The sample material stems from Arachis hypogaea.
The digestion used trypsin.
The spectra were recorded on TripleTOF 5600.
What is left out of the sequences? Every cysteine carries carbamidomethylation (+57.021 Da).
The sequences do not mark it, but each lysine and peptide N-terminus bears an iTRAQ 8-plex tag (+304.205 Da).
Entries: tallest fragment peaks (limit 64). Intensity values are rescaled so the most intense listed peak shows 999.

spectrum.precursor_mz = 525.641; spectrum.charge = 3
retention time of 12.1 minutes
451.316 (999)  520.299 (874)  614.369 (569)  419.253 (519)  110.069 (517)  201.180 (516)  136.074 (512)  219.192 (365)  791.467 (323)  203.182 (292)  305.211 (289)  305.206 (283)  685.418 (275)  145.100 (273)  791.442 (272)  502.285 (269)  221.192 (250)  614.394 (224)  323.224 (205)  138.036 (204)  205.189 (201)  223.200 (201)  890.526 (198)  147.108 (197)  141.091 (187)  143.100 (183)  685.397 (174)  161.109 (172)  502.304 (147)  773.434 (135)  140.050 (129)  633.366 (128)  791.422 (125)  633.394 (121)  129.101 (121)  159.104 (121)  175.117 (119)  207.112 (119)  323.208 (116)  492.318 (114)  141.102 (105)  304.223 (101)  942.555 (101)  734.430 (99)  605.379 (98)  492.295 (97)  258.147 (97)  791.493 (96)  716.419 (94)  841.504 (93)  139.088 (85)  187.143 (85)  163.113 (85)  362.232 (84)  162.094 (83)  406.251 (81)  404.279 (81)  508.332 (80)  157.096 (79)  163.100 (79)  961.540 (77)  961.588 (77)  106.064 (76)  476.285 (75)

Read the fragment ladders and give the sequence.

In neutral form, the 3+ precursor at m/z 525.641 has a mass of 1573.901 Da.

y ions read from the C-terminal end; the starting point is water plus a proton (19.018):
y1 451.316: +432.298 = K(+304.21)
y3 685.418: +234.102 = perhaps A + Y, or F + S, or H + P (order unknown)
y? 841.504: +156.086 = perhaps R, or G + V (order unknown)
y? 942.555: +101.051 = T
From the last y ion up to MH+: 632.35 = a stretch of undetermined residues

b ions, from the N-terminus, starting at a proton (1.007):
b1 419.253: +418.246 = N with the terminal +304.21
b2 520.299: +101.046 = T
b3 633.394: +113.095 = L/I
b4 734.430: +101.036 = T
b5 791.467: +57.037 = G
b6 890.526: +99.059 = V
(MH+ - H2O) less the final b ion: 666.37 = a stretch of undetermined residues

From these steps alone: NTLTGV<234.102>K. Any L could be I.

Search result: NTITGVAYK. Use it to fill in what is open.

Gap 234.102 -> AY (234.100)
Total: 1573.929 Da calculated, 1573.901 Da from the precursor.

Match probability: 90%
Fragment assignments:
| m/z | ion |
|---|---|
| 451.316 | y_1 |
| 520.299 | b_2 |
| 419.253 | b_1 |
| 136.074 | imm(Y) |
| 791.467 | b_5 |
| 305.211 | intact tag |
| 685.418 | y_3 |
| 502.285 | b_2-H2O |
| 890.526 | b_6 |
| 773.434 | b_5-H2O |
| 633.394 | b_3 |
| 492.318 | a_2 |
| 942.555 | y_6 |
| 734.430 | b_4 |
| 716.419 | b_4-H2O |
| 841.504 | y_5 |